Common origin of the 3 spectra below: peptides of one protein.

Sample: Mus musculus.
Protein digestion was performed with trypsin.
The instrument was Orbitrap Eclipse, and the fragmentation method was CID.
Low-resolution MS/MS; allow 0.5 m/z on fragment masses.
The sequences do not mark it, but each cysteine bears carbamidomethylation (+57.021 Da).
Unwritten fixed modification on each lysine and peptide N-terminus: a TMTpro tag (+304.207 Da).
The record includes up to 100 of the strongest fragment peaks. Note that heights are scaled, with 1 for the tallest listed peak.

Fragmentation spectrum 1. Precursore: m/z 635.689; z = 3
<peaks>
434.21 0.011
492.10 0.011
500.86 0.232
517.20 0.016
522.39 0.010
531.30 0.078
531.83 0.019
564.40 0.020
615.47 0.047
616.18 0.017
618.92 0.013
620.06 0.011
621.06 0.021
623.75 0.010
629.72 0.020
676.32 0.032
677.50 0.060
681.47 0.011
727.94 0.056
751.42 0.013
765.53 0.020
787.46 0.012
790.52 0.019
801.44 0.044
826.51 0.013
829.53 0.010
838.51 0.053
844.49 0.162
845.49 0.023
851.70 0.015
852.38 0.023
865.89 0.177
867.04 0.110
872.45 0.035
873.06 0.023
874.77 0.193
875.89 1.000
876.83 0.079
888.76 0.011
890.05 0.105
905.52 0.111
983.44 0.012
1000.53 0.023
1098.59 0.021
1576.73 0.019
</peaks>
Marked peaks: 676.32 [y5], 844.49 [y7 +PA], 1000.53 [y8 +R], 500.86 [y8++], 765.53 [y13++], 564.40 [b3 +AST], 677.50 [b4 +L], 790.52 [b5 +I], 905.52 [b6 +D], 531.30 [b7++ +R], 727.94 [b11++], 801.44 [b12++ +F], 865.89 [b13++ +E], 1098.59 [y9-NH3], 845.49 [y7 iso1]
Ranked matches:
  ASTLIDRPAPQFER (prob. 99%)

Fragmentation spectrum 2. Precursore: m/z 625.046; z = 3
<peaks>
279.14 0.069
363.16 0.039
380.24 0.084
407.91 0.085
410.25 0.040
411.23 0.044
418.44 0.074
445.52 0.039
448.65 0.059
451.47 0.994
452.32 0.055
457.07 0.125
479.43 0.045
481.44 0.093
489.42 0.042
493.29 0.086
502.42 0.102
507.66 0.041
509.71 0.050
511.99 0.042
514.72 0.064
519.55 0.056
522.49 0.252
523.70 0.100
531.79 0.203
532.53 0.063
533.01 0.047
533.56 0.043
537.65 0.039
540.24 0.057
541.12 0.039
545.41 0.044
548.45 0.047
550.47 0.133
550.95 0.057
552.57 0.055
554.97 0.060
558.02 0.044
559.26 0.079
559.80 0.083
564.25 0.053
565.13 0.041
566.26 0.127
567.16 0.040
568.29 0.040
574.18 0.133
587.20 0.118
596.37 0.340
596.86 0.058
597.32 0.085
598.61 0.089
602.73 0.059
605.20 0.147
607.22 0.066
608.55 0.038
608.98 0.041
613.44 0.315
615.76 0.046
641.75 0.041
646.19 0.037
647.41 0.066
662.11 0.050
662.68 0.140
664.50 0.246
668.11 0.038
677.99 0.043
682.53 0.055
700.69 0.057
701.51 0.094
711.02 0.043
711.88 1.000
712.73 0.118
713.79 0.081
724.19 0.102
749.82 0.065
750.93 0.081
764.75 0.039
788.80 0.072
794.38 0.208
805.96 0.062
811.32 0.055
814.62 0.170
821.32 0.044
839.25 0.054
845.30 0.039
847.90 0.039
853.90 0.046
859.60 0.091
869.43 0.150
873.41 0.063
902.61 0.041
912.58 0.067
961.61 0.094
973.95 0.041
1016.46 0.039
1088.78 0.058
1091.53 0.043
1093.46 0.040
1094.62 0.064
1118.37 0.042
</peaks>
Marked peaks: 451.47 [y1 +K], 550.47 [y2 +V], 664.50 [y3 +N], 912.58 [y5 +TF], 457.07 [y5++], 587.20 [y7++ +LF], 418.44 [b1 +L], 701.51 [b3 +PW], 814.62 [b4 +L], 407.91 [b4++], 961.61 [b5 +F], 481.44 [b5++], 531.79 [b6++ +T], 662.68 [b8++ +FN], 711.88 [b9++ +V], 596.37 [b7-H2O++], 452.32 [y1 iso1]
Ranked matches:
  LPWLFTFNVK (prob. 99%)

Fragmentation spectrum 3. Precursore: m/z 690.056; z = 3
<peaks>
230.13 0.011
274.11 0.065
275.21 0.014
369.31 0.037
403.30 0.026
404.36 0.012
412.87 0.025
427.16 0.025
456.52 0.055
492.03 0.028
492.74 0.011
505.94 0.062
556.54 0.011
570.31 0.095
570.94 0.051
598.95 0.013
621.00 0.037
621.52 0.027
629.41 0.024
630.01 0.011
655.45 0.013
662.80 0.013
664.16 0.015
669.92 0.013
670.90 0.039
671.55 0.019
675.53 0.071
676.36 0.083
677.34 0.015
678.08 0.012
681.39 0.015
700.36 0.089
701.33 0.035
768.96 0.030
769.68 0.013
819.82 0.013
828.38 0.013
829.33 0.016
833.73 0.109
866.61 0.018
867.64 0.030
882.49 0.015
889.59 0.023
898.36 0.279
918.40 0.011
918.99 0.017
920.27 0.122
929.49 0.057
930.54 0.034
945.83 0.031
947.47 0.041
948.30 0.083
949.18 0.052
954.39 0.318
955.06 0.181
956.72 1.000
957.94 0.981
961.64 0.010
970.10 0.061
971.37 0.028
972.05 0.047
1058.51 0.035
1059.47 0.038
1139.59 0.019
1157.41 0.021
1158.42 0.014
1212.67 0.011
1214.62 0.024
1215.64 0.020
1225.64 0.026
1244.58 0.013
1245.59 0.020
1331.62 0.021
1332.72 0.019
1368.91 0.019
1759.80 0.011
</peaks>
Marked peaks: 274.11 [y2 +VR], 403.30 [y3 +E], 700.36 [y6 +PAE], 828.38 [y7 +Q], 929.49 [y8 +T], 1058.51 [y9 +E], 1157.41 [y10 +V], 1244.58 [y11 +S], 1331.62 [y12 +S], 369.31 [b1++ +K], 412.87 [b2++ +S], 505.94 [b4++ +SV], 621.00 [b6++ +ET], 768.96 [b9++ +QPA], 833.73 [b10++ +E], 898.36 [b11++ +E], 947.47 [b12++ +V], 570.31 [b5++ or y10-H2O++], 676.36 [b7-NH3++ or b7-H2O++], 701.33 [y6 iso1], 930.54 [y8 iso1], 1158.42 [y10 iso1], 1332.72 [y12 iso1]
Ranked matches:
  KSSVETQPAEEVR (prob. 99%)

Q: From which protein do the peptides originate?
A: Band 4.1-like protein 2 (Epb41l2, O70318).

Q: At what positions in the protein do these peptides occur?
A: KSSVETQPAEEVR (151-163), LPWLFTFNVK (279-288), ASTLIDRPAPQFER (521-534).

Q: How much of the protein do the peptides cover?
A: Covered: 37 of 988 residues = 4%.